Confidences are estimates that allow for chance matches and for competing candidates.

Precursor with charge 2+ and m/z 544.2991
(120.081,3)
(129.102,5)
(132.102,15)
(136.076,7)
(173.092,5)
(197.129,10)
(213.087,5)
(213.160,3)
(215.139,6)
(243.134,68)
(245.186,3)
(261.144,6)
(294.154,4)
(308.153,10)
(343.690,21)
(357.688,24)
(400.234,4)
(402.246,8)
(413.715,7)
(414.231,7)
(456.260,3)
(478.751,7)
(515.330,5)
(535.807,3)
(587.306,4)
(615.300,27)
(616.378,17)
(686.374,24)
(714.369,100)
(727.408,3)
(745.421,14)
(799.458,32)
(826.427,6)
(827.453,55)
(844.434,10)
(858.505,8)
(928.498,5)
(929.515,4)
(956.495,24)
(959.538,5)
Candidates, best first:
  RHTGYVIEL | 0.98
Monoisotopic mass: 1086.5822 Da
Precursor error: +1.3 ppm
Explained intensity: 72%
Protein's organism: Homo sapiens
Measured neutral mass: 1086.584 Da
Residues the ladder does not order: R1-Y5
Matched peaks: 132.102 -> y1+ | 261.144 -> y2+ | 615.300 -> b5+ | 308.153 -> b5++ | 714.369 -> b6+ | 357.688 -> b6++ | 827.453 -> b7+ | 414.231 -> b7++ | 956.495 -> b8+ | 478.751 -> b8++ | 243.134 -> y2-H2O+ | 587.306 -> a5+ | 686.374 -> a6+ | 799.458 -> a7+ | 928.498 -> a8+ | 213.160 -> int VI | 136.076 -> immonium Y

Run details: Source species: Homo sapiens. The sample: extract: HLA-I bound peptides (immunoprecipitation). Which protease was used? None; the peptides were measured undigested. Data were collected with HCD fragmentation on Orbitrap Fusion Lumos.